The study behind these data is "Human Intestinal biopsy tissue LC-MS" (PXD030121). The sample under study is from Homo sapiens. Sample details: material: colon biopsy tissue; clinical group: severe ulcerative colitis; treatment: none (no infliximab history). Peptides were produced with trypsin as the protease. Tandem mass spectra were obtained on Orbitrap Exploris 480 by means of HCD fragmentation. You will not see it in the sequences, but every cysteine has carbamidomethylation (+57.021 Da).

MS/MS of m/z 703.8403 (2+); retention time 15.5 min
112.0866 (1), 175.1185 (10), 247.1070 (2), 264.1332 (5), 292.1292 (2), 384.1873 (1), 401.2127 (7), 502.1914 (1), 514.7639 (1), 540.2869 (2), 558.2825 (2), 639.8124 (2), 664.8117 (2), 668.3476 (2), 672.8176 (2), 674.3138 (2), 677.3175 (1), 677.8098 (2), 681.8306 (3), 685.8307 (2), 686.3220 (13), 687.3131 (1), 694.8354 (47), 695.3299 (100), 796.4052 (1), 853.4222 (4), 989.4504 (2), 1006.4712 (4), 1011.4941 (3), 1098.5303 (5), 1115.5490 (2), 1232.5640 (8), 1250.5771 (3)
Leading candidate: QYSGTGQQRPER
Chance of being right: 90%
Alternative assignments: nothing close
Modified residues: none; Molecular formula: C57H91N21O21; Error: -2.7 ppm; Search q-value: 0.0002; Protein match: Collagen alpha-1(VI) chain (COL6A1, P12109); Position in protein: 877-888; Protein's organism: Homo sapiens; Peptide ends: one end was not made by the enzyme
Assigned peaks:
112.0866,immonium R-NH3
175.1185,y1
264.1332,a2
292.1292,b2
384.1873,y3-NH3
401.2127,y3
514.7639,y9++
540.2869,y4-NH3
558.2825,y10++
639.8124,y11++
668.3476,y5-NH3
694.8354,precursor-H2O++
695.3299,precursor-NH3++
796.4052,y6-NH3
853.4222,y7-NH3
989.4504,b9-NH3
1006.4712,b9
1011.4941,y9-NH3
1098.5303,y10-NH3
1115.5490,y10
1232.5640,b11